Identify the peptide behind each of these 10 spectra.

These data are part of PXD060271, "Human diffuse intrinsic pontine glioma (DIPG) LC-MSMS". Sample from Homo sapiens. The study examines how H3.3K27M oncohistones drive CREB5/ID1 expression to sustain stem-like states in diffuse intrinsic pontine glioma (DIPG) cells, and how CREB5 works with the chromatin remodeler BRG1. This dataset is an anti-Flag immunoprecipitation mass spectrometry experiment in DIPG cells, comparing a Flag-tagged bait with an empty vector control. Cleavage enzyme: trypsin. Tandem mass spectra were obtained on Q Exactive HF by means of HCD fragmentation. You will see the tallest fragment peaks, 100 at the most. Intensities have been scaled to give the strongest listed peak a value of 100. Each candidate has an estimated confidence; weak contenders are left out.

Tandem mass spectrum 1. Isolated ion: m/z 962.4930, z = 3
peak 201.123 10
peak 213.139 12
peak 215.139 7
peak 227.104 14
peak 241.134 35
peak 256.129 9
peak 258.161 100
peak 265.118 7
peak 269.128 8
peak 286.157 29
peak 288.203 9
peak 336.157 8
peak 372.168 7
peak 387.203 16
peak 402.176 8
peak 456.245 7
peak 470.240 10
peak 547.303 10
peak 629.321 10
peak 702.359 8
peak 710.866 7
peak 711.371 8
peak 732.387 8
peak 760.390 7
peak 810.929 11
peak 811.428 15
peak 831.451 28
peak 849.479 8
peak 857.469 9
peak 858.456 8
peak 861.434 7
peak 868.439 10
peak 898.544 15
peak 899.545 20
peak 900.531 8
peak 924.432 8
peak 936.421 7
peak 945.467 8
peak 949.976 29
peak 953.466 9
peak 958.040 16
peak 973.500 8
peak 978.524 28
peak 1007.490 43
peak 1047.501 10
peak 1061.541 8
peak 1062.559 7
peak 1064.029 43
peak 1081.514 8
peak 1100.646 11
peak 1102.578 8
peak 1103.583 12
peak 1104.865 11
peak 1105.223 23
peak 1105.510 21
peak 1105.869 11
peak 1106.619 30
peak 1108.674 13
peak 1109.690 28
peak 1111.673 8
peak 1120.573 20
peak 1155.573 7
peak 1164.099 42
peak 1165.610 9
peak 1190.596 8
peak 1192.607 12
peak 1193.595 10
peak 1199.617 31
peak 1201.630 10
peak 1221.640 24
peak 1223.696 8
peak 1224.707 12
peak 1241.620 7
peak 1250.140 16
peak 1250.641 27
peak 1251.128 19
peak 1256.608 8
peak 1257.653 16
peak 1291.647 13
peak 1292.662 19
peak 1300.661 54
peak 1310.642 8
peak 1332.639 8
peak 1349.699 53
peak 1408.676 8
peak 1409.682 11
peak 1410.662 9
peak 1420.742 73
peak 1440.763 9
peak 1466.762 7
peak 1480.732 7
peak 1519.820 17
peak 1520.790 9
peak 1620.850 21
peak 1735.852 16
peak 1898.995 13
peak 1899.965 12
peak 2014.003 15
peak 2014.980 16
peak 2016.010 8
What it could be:
- WVTTASLLDYDTVAGADKFGNIC(+71.04)VVR | firm, 99%
Assigned peaks: 201.123 internal VT | 258.161 a2 | 286.157 b2 | 387.203 b3 | 470.240 b4-H2O | 547.303 y4 | 702.359 y13-NH3 2+ | 710.866 y13 2+ | 711.371 y13 2+ M+1 | 810.929 y15 2+ | 811.428 y15 2+ M+1 | 831.451 y7 | 868.439 y16 2+ | 945.467 b18-H2O 2+ | 949.976 y17 2+ | 978.524 y8 | 1007.490 y18 2+ | 1047.501 b20-H2O 2+ | 1064.029 y19 2+ | 1106.619 y9 | 1120.573 y20 2+ | 1155.573 y21-NH3 2+ | 1164.099 y21 2+ | 1190.596 y22-H2O 2+ | 1199.617 y22 2+ | 1221.640 y10 | 1241.620 y23-NH3 2+ | 1250.140 y23 2+ | 1250.641 y23 2+ M+1 | 1291.647 y24-H2O 2+ | 1292.662 y11 | 1300.661 y24 2+ | 1349.699 y12 | 1420.742 y13 | 1519.820 y14 | 1620.850 y15 | 1735.852 y16 | 2014.003 y18

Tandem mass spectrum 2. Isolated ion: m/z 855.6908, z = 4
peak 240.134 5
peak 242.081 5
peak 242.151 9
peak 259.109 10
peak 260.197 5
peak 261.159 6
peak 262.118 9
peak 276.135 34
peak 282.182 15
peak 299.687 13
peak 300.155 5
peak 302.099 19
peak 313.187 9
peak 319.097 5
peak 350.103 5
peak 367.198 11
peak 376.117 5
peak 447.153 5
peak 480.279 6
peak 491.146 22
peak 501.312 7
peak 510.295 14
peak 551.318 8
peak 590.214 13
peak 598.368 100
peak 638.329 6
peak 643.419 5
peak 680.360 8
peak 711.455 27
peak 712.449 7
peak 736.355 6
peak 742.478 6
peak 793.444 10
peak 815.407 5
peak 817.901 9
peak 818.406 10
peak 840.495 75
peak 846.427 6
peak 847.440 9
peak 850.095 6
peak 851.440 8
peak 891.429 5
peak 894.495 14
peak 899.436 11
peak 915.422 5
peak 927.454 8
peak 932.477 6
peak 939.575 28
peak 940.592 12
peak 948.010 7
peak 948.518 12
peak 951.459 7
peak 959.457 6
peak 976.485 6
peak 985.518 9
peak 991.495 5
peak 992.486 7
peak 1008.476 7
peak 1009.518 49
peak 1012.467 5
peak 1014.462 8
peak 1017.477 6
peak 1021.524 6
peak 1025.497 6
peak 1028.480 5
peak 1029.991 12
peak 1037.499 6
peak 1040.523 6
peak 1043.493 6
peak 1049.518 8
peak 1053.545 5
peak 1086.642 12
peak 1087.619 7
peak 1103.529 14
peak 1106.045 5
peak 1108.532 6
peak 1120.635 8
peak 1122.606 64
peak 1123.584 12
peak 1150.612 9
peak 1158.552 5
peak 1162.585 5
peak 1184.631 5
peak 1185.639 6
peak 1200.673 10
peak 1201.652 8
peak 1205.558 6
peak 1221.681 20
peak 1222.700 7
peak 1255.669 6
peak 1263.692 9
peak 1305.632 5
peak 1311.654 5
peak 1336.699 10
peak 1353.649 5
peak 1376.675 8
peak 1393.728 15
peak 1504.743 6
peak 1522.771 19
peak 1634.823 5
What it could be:
- FQPALLDLSTVEDHNTQYFNFVELPAAALR | good, 90%
Assigned peaks: 240.134 internal PAA | 259.109 b2-NH3 | 276.135 b2 | 282.182 internal PAL | 299.687 y6 2+ | 501.312 y5 | 510.295 internal PALLD | 598.368 y6 | 711.455 y7 | 840.495 y8 | 851.440 parent-NH3 4+ | 891.429 b16 2+ | 939.575 y9 | 985.518 b9 | 1028.480 b18-NH3 2+ | 1086.642 y10 | 1158.552 b20-H2O 2+ | 1185.639 b11 | 1200.673 y11

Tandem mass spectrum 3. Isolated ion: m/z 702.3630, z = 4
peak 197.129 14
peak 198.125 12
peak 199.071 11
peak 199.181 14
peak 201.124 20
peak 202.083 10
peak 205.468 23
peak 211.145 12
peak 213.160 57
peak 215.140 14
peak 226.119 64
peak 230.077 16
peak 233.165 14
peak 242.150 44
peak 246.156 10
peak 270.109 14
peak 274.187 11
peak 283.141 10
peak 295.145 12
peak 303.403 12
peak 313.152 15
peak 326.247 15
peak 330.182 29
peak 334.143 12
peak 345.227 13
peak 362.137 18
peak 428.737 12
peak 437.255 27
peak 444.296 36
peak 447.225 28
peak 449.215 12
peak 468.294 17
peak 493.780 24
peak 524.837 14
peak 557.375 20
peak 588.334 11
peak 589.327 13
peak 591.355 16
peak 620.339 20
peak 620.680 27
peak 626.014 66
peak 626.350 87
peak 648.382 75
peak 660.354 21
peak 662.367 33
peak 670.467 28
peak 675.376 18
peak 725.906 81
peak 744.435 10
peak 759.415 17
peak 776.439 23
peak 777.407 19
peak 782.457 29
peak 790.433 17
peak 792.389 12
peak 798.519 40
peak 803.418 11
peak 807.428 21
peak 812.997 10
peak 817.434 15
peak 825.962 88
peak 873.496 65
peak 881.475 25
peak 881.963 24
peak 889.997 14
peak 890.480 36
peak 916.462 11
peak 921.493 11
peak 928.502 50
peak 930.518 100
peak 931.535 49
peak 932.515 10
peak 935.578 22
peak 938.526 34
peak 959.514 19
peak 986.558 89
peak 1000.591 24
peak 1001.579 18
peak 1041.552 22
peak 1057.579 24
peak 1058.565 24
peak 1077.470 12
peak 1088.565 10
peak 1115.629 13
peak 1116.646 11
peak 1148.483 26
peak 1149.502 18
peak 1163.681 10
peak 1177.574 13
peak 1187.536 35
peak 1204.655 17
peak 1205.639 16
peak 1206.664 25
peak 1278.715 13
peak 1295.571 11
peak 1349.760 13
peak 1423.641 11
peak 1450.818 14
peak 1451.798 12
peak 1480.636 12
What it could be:
- VILQPDVHPGNC(+71.04)WAFQGPQGFAVVR | good, 90%
Assigned peaks: 213.160 b2 | 274.187 y2 | 283.141 internal QGP | 326.247 b3 | 428.737 y8-NH3 2+ | 437.255 y8 2+ | 444.296 y4 | 449.215 internal PDVH | 591.355 y5 | 648.382 y6 | 759.415 y7-NH3 | 776.439 y7 | 792.389 b14-H2O 2+ | 873.496 y8 | 930.518 y9 | 1041.552 y10-NH3 | 1058.565 y10 | 1205.639 y11

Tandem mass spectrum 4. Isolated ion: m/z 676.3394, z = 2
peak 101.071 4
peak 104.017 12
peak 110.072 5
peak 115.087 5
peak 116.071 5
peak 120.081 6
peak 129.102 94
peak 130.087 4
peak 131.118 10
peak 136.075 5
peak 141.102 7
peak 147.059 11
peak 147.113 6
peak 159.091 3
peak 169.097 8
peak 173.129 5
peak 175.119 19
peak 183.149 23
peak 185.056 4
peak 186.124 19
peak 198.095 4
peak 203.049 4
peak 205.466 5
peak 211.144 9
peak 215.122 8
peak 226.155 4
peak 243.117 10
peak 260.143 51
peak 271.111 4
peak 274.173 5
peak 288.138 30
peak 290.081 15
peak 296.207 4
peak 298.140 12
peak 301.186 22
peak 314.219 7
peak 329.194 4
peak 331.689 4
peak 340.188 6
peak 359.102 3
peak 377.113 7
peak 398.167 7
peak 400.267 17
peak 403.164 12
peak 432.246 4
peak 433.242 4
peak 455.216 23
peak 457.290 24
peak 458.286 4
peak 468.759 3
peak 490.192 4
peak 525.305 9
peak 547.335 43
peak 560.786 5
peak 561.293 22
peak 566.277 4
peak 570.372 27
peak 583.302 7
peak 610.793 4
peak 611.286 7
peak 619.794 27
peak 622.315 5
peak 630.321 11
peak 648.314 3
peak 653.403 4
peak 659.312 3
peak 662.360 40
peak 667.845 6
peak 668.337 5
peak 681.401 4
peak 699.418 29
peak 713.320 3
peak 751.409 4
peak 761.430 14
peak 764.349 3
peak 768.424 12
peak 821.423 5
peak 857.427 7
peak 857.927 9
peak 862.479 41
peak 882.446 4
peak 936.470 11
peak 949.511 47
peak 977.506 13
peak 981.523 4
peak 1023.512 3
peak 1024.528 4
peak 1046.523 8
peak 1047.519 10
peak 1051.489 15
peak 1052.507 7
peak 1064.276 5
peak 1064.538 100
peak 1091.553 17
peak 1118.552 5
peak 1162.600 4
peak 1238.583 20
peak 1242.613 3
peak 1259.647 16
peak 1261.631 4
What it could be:
- LC(+71.04)DSYEIRPGK | firm, 99%
Assigned peaks: 129.102 y1-H2O | 130.087 y1-NH3 | 136.075 imm Y | 147.113 y1 | 186.124 y2-H2O | 260.143 a2 | 288.138 b2 | 290.081 internal C(+71.04)D | 301.186 y3 | 359.102 internal C(+71.04)DS-H2O | 377.113 internal C(+71.04)DS | 403.164 b3 | 457.290 y4 | 490.192 b4 | 570.372 y5 | 610.793 y10-H2O 2+ | 611.286 y10-NH3 2+ | 619.794 y10 2+ | 681.401 y6-H2O | 699.418 y6 | 862.479 y7 | 949.511 y8 | 1046.523 y9-H2O | 1047.519 y9-NH3 | 1051.489 b8 | 1064.538 y9 | 1238.583 y10

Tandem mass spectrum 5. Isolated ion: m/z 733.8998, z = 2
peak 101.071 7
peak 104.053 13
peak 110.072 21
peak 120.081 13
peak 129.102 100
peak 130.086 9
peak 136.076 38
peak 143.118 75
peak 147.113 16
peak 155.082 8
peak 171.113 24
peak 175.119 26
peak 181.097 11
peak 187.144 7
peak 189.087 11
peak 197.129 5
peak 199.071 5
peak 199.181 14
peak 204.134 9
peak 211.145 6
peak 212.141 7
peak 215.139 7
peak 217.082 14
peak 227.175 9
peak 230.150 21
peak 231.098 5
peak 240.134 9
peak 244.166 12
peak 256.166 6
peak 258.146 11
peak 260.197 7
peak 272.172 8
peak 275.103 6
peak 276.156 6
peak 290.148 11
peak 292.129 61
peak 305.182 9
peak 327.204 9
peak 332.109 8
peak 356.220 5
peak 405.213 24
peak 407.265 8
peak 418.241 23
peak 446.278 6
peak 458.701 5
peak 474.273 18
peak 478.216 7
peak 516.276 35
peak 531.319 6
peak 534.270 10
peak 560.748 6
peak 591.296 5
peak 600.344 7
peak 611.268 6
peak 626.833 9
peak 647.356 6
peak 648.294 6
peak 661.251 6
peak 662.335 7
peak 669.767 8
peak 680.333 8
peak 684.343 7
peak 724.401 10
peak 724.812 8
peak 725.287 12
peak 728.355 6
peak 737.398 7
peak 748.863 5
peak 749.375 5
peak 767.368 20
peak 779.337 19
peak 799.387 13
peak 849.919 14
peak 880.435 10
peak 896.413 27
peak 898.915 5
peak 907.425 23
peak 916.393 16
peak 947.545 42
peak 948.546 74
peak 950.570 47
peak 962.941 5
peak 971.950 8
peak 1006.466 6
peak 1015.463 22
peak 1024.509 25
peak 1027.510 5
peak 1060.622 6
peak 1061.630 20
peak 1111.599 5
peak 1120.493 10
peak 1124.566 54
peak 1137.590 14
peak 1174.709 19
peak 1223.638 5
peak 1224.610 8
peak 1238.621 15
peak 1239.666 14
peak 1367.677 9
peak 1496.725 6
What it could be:
- ITKPFFAAISDEK | good, 90%
Assigned peaks: 120.081 imm F | 129.102 y1-H2O | 130.086 y1-NH3 | 147.113 y1 | 187.144 a2 | 197.129 b2-H2O | 215.139 b2 | 258.146 y2-H2O | 276.156 y2 | 478.216 y4 | 591.296 y5 | 626.833 y11 2+ | 662.335 y6 | 880.435 y8 | 1027.510 y9 | 1124.566 y10

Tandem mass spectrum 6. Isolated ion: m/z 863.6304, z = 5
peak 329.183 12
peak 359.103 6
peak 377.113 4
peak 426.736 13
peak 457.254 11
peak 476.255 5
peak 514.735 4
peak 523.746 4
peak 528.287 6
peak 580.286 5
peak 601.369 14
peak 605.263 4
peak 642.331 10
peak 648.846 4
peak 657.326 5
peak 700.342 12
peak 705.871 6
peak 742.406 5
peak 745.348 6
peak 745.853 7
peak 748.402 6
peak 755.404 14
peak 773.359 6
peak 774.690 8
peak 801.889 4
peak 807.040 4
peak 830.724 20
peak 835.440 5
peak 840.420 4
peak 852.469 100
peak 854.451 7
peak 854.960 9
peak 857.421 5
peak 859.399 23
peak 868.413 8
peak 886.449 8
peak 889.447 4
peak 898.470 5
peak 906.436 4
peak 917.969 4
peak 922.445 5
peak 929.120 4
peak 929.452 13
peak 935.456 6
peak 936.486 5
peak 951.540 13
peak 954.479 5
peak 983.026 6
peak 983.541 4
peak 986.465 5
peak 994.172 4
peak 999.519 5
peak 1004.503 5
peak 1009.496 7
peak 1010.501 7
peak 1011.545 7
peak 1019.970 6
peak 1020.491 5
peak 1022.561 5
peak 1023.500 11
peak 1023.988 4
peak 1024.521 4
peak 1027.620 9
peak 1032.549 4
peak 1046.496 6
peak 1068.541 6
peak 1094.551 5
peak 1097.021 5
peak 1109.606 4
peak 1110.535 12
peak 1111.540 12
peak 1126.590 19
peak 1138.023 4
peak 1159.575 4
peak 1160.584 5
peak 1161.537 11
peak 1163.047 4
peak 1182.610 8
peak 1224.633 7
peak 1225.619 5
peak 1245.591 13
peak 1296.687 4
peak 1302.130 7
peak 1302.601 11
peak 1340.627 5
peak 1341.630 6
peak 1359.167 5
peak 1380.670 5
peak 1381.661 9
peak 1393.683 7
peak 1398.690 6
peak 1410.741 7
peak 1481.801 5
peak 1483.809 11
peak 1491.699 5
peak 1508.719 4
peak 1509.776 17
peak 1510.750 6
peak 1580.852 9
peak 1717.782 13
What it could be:
- HWNEGHATILSQDLDPHSPGEPALLSLC(+71.04)DSAVPLNAPANR | firm, 99%
Assigned peaks: 329.183 internal LSQ | 359.103 internal C(+71.04)DS-H2O | 377.113 internal C(+71.04)DS | 426.736 y8 2+ | 457.254 y4 | 514.735 b9-H2O 2+ | 523.746 b9 2+ | 528.287 y5 | 580.286 b10 2+ | 642.331 y6 | 745.348 b13 2+ | 745.853 b13 2+ M+1 | 755.404 y7 | 774.690 b21 3+ | 801.889 b14 2+ | 807.040 b22 3+ | 830.724 b23 3+ | 835.440 y8-NH3 | 852.469 y8 | 859.399 b15 2+ | 868.413 b24 3+ | 951.540 y9 | 1019.970 b18 2+ | 1022.561 y10 | 1023.500 y29 3+ | 1046.496 b9 | 1097.021 b20 2+ | 1109.606 y11 | 1159.575 b10 | 1160.584 b10 M+1 | 1161.537 b21 2+ | 1224.633 y12 | 1245.591 b23 2+ | 1302.130 b24 2+ | 1380.670 b39 3+ | 1381.661 y13-NH3 | 1393.683 b26-NH3 2+ | 1398.690 y13 | 1717.782 b15

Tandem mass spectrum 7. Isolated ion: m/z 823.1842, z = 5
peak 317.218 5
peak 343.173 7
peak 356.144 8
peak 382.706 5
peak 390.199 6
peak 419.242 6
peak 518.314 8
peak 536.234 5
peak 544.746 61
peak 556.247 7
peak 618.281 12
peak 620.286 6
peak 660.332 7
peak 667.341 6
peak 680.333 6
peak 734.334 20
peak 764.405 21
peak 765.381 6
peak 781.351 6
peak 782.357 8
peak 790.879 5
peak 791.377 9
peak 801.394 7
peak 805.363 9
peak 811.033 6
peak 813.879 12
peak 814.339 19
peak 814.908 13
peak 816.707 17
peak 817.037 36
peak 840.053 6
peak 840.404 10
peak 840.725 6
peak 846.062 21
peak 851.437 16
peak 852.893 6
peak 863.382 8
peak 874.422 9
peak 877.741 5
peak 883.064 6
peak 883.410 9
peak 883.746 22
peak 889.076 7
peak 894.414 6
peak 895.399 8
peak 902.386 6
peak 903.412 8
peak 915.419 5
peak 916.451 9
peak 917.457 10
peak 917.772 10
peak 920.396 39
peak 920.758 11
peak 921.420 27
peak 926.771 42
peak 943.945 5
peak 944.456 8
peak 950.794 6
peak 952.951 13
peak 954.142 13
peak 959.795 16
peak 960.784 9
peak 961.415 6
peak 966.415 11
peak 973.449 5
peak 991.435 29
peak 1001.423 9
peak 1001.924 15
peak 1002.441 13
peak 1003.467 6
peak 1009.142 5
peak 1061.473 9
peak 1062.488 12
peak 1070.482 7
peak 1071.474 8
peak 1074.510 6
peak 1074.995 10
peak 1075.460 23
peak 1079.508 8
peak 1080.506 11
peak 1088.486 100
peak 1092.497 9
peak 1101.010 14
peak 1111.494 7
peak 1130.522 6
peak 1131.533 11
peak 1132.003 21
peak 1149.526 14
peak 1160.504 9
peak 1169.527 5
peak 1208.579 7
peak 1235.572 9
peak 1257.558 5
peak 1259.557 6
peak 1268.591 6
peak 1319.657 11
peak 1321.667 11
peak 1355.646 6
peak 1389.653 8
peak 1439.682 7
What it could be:
- EILHNTEKEQHTEDTVKDC(+71.04)VDIEVFPAGENTEDQK | firm, 99%
Assigned peaks: 390.199 y3 | 536.234 y10-NH3 2+ | 544.746 y10 2+ | 618.281 y11 2+ | 620.286 y5 | 680.333 b11 2+ | 734.334 y6 | 846.062 b21 3+ | 852.893 b14 2+ | 863.382 y7 | 883.746 b22 3+ | 894.414 b15-H2O 2+ | 902.386 y8-H2O | 903.412 b15 2+ | 920.396 y8 | 926.771 b23 3+ | 943.945 b16-H2O 2+ | 944.456 b16-NH3 2+ | 952.951 b16 2+ | 959.795 b24 3+ | 991.435 y9 | 1070.482 y10-H2O | 1071.474 y10-NH3 | 1074.510 b18 2+ | 1088.486 y10 | 1092.497 y28 3+ | 1235.572 y11 | 1259.557 b21-H2O 2+ | 1268.591 b21 2+ | 1389.653 b23 2+

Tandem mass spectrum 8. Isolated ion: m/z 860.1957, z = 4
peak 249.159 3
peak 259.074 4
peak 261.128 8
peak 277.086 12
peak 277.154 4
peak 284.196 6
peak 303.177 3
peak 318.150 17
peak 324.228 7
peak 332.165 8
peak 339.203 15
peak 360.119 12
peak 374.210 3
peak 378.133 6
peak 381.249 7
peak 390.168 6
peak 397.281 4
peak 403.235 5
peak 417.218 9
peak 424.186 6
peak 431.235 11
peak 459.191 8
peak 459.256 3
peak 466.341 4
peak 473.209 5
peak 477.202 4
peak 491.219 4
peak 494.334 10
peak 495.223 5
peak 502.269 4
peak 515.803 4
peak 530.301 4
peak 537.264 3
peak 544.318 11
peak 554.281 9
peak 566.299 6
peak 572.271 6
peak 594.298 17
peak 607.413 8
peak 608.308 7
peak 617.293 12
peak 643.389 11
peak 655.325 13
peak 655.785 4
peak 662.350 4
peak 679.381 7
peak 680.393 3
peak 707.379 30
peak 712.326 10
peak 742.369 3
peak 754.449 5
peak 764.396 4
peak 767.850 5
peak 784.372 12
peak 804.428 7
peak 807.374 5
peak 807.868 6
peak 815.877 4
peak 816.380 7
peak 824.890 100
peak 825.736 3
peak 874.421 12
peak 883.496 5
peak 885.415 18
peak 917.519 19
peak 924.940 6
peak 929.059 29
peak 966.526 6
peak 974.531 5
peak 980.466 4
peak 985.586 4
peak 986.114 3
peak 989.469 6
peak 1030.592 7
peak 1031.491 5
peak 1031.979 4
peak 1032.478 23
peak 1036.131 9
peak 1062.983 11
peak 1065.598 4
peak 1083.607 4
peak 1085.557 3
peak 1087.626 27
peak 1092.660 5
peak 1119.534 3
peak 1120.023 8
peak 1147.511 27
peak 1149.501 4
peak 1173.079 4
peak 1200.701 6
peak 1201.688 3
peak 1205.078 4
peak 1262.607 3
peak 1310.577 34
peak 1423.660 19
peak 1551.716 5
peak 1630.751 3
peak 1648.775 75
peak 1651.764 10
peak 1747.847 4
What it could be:
- VAM(+15.99)LYLPLIGIIM(+15.99)ETVPQLYDFTETHNQR | firm, 99%
Assigned peaks: 249.159 internal LY-CO | 259.074 internal M(+15.99)E-H2O | 261.128 internal M(+15.99)L | 277.086 internal M(+15.99)E | 277.154 internal LY | 284.196 internal LIG | 303.177 y2 | 318.150 b3 | 324.228 internal LPL | 332.165 internal AM(+15.99)L | 339.203 internal PQL | 360.119 internal M(+15.99)ET-H2O | 374.210 internal YLP | 378.133 internal M(+15.99)ET | 381.249 internal PLIG | 390.168 internal IM(+15.99)E | 397.281 internal LIGI | 403.235 a4 | 417.218 y3 | 424.186 internal M(+15.99)LY | 431.235 b4 | 477.202 internal M(+15.99)ETV | 491.219 internal IM(+15.99)ET | 494.334 internal PLIGI | 495.223 internal AM(+15.99)LY | 502.269 internal PQLY | 554.281 y4 | 566.299 a5 | 594.298 b5 | 607.413 internal PLIGII | 617.293 internal PQLYD | 655.325 y5 | 655.785 y10 2+ | 679.381 a6 | 707.379 b6 | 712.326 y11 2+ | 767.850 y12-NH3 2+ | 784.372 y6 | 804.428 b7 | 815.877 y13-H2O 2+ | 816.380 y13-NH3 2+ | 824.890 y13 2+ | 874.421 y14 2+ | 885.415 y7 | 917.519 b8 | 924.940 y15 2+ | 980.466 y16-H2O 2+ | 989.469 y16 2+ | 1030.592 b9 | 1032.478 y8 | 1062.983 y17 2+ | 1087.626 b10 | 1119.534 y18 2+ | 1147.511 y9 | 1200.701 b11 | 1310.577 y10 | 1423.660 y11 | 1551.716 y12 | 1630.751 y13-H2O | 1648.775 y13 | 1747.847 y14

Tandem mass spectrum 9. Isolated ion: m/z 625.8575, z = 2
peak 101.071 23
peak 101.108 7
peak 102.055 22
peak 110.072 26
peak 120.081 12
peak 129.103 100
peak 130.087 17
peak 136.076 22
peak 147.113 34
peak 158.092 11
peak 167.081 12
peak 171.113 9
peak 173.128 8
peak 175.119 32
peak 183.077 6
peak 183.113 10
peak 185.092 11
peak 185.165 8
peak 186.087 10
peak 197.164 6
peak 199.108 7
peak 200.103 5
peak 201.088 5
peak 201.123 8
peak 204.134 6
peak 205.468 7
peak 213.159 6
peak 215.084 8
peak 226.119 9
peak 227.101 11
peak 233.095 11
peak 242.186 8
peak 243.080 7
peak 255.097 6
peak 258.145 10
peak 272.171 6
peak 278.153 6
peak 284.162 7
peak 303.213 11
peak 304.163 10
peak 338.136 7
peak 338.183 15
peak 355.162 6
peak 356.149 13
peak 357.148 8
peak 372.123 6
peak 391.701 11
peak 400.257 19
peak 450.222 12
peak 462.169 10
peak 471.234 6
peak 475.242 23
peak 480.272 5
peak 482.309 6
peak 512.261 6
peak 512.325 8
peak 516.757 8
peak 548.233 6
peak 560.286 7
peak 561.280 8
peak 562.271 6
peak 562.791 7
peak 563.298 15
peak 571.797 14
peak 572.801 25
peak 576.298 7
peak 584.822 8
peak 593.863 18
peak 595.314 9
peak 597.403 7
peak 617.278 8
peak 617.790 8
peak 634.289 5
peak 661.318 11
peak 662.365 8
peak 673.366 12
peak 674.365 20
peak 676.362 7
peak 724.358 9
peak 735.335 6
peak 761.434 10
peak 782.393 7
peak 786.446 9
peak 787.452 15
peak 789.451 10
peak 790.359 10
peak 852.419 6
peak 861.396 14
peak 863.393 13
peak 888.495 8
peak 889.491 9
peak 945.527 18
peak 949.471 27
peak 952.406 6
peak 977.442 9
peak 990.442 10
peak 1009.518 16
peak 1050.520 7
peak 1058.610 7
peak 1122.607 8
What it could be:
- KLTM(+15.99)VVLSSEK | good, 90%
Assigned peaks: 101.108 a1 | 102.055 imm E | 129.103 y1-H2O | 130.087 y1-NH3 | 147.113 y1 | 242.186 b2 | 258.145 y2-H2O | 450.222 y4 | 563.298 y5 | 662.365 y6 | 761.434 y7 | 945.527 y9-CH4SO | 1009.518 y9 | 1058.610 y10-CH4SO | 1122.607 y10

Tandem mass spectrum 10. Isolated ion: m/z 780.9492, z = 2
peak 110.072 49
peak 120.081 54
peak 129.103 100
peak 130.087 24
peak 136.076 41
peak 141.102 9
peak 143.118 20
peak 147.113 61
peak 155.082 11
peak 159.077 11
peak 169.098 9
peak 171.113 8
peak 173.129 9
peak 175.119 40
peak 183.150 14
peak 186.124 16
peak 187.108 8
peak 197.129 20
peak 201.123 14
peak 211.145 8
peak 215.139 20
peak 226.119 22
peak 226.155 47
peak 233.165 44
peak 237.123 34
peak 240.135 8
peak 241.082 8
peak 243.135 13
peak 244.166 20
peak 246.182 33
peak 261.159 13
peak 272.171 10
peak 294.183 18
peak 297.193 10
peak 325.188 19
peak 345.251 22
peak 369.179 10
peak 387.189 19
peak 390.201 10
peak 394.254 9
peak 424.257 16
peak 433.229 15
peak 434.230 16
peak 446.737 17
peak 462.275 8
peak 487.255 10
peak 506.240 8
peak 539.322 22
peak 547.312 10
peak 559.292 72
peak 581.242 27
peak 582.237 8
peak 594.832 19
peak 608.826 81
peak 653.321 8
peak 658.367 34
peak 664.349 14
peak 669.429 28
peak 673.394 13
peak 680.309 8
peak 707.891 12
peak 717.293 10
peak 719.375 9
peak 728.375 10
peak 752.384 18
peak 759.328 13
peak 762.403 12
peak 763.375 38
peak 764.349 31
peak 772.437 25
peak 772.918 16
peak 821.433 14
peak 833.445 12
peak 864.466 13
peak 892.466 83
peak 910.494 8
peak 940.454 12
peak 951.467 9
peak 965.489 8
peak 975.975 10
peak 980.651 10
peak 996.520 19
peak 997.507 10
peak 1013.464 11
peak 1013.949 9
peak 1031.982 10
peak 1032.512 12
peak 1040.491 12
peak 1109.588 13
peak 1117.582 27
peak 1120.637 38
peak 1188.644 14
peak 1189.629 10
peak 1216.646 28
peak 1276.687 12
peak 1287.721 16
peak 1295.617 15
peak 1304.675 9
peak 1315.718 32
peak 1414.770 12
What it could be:
- HRDGDVVLPAGVVVK | firm, 99%
Assigned peaks: 110.072 imm H | 129.103 y1-H2O | 130.087 y1-NH3 | 147.113 y1 | 226.119 internal PAG | 246.182 y2 | 325.188 internal PAGV | 345.251 y3 | 424.257 internal PAGVV | 446.737 b8 2+ | 559.292 b11 2+ | 581.242 b5 | 608.826 b12 2+ | 658.367 b13 2+ | 669.429 y7 | 680.309 b6 | 707.891 b14 2+ | 772.437 parent-NH3 2+ | 864.466 a8 | 892.466 b8 | 980.651 y10 | 1117.582 b11 | 1188.644 a12 | 1216.646 b12 | 1287.721 a13 | 1315.718 b13 | 1414.770 b14